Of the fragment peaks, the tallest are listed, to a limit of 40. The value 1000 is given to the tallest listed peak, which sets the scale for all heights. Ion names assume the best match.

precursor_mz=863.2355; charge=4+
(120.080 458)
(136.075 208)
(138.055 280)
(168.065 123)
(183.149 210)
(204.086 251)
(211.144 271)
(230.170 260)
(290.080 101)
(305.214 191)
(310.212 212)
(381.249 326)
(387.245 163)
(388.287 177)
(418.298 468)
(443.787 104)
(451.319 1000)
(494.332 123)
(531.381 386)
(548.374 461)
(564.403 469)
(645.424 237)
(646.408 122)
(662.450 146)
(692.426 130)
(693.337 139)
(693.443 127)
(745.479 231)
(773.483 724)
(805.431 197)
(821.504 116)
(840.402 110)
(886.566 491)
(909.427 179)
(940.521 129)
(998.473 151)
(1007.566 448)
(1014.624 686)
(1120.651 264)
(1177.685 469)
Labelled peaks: 451.319 = y(1) +K(+304.21), 564.403 = y(2) +L, 693.443 = y(3) +E, 821.504 = y(4) +Q, 1007.566 = y(6) +GE, 1120.651 = y(7) +I, 418.298 = b(1) +(+304.21)-L, 531.381 = b(2) +L, 645.424 = b(3) +N, 773.483 = b(4) +Q, 886.566 = b(5) +L, 1014.624 = b(6) +Q, 1177.685 = b(7) +Y, 183.149 = internal IP-CO, 211.144 = internal IP, 290.080 = internal C(+57.02)E, 310.212 = internal PLV, 381.249 = internal GIPL, 494.332 = internal PLVAI, 136.075 = Imm-Y, 305.214 = cleaved tag
Sequences that fit:
* (+304.21)-LLNQLQYC(+57.02)EEAGIPLVAIIGEQELK(+304.21), 0.99
Chemical formula: C143[13C]14H259N33[15N]4O46S
Calculated monoisotopic mass: 3448.9137 Da
Mass error: -0.2 ppm
Backbone bonds with an ion: 13 of 24
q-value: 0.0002
Source protein: Histidine--tRNA ligase, cytoplasmic (Hars1, Q61035)
Location: 448-472
Protein's organism: Mus musculus
Measured neutral mass: 3448.913 Da

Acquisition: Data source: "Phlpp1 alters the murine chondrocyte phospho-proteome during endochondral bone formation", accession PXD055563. In terms of species, the sample is from Mus musculus. Experimental condition: material: chondrocytes; extract: total protein (unenriched); fraction: 10. The protease used was trypsin. Spectrometer: Orbitrap Fusion Lumos.